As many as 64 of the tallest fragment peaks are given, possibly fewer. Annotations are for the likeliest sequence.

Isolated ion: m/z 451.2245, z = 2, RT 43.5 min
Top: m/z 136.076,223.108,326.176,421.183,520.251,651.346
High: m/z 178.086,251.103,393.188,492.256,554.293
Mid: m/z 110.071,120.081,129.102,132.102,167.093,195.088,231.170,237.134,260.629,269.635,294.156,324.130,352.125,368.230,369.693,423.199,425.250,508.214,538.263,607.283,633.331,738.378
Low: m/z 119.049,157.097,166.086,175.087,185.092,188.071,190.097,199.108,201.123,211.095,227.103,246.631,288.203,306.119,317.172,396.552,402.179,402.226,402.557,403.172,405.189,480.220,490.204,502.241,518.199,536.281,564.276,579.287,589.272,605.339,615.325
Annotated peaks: 110.071 (immonium H) | 132.102 (y1) | 136.076 (immonium Y) | 157.097 (internal-SP-CO) | 167.093 (internal-GH-CO) | 185.092 (internal-SP) | 195.088 (internal-GH) | 199.108 (internal-PE-CO) | 223.108 (a2) | 227.103 (internal-PE) | 231.170 (y2) | 237.134 (internal-HV) | 251.103 (b2) | 294.156 (internal-GHV) | 306.119 (internal-EGH-H2O) | 317.172 (y6-H2O 2+) | 324.130 (internal-EGH) | 326.176 (y6 2+) | 368.230 (y3) | 369.693 (y7 2+) | 421.183 (internal-PEGH) | 423.199 (internal-EGHV) | 425.250 (y4) | 520.251 (internal-PEGHV) | 536.281 (y5-H2O) | 554.293 (y5) | 633.331 (y6-H2O) | 651.346 (y6) | 738.378 (y7)
Assignment: YSPEGHVL
Conf.: 99%
Theoretical neutral mass: 900.4341 Da | Error: +0.3 ppm | Matched intensity: 77% | Bonds covered: 7 of 7 | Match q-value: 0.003 | Source protein: Inverted formin-2 (INF2, Q27J81) | Position in protein: 153-160 | Protein's organism: Homo sapiens | Neutral mass: 900.434 Da | Residues whose order the peaks leave open: none

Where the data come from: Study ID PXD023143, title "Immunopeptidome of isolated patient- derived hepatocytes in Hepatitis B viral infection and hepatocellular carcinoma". Organism(s): Homo sapiens. Digestion enzyme: none used. Fragmentation by HCD; spectra measured on Orbitrap Fusion Lumos.